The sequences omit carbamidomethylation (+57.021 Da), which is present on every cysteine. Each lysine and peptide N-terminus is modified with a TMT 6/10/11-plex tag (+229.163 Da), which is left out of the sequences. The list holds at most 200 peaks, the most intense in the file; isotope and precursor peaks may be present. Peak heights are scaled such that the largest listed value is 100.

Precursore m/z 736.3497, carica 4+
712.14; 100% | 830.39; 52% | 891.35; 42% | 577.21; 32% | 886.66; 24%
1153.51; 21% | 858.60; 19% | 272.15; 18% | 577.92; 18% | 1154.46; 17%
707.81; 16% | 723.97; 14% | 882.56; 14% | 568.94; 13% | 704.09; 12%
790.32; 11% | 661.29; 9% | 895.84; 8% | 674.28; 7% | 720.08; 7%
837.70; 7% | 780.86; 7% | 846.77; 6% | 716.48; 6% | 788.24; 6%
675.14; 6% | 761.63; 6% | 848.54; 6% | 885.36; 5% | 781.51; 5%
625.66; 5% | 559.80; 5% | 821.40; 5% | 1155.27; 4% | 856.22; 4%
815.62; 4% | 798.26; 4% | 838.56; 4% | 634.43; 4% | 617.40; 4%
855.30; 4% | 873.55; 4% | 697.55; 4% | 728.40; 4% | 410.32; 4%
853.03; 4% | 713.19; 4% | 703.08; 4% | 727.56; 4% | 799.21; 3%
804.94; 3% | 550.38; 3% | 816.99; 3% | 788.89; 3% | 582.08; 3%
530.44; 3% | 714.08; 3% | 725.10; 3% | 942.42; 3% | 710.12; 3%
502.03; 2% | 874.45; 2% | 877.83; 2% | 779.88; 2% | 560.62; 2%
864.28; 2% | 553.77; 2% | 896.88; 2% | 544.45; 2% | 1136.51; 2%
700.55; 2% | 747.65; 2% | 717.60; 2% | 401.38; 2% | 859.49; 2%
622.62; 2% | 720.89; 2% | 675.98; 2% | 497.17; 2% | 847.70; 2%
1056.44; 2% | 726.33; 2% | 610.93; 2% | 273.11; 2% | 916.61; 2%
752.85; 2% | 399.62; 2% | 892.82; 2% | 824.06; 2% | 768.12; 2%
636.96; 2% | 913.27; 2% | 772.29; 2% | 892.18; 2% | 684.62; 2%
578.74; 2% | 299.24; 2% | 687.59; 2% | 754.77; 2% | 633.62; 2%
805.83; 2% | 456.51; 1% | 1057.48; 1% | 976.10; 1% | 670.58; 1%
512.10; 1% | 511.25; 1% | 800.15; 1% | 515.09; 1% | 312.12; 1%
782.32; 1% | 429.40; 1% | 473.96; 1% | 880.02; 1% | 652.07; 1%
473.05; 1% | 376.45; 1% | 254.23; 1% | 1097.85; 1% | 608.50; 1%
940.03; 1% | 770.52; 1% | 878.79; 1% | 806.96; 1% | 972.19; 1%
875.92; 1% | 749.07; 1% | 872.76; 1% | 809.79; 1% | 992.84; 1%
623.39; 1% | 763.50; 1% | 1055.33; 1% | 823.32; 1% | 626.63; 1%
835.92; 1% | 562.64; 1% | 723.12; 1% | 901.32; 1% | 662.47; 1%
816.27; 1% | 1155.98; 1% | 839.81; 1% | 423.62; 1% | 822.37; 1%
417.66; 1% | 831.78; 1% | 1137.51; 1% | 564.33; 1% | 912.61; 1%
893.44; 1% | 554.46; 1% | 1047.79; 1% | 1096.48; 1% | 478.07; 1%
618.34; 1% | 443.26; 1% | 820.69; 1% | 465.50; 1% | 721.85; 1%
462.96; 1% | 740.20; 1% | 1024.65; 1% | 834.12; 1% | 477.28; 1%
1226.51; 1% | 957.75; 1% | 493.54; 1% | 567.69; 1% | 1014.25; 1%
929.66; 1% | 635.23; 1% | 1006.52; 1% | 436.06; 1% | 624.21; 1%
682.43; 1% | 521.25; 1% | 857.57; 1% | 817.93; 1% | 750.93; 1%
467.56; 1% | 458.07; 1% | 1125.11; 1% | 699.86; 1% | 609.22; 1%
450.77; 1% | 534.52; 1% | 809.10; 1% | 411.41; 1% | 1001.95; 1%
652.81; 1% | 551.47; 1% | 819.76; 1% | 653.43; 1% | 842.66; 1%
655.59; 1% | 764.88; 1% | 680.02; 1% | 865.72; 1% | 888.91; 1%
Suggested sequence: KYSNS(+79.97)DNVETIPNSGHMEEPR (prob. 45%) or KYS(+79.97)NSDNVETIPNSGHMEEPR (prob. 45%) or KY(+79.97)SNSDNVETIPNSGHMEEPR (prob. 5%)
Protein's organism: Mus musculus
Assigned peaks, assuming the first: y2 (272.15), y10^2 (577.21), y5 (661.29), y5 isotope (662.47), precursor-98^4 (712.14), b8^2 (723.97), b10-98^2 or y14-17^2 (790.32), b10-18^2 or b10-17^2 (830.39), b19-98^3 (858.60), b11-18^2 (886.66), b19^3 (891.35), y8 (942.42), y10 (1153.51), y10 isotope (1154.46)

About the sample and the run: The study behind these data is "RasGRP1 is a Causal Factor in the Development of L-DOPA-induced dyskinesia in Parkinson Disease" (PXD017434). The sample under study is from Mus musculus. Striatum lysed in RIPA, acetone precipitated, reduced/alkylated, trypsin digested, TMT labelled and pooled; phosphopeptides enriched with Fe-NTA; nanoLC on PepMap C18 (240 min gradient), Orbitrap Fusion SPS-MS3. The protein sample was treated with trypsin for digestion. Instrument: Orbitrap Fusion (fragmentation by CID). Expect fragment mass errors of up to 0.5 m/z.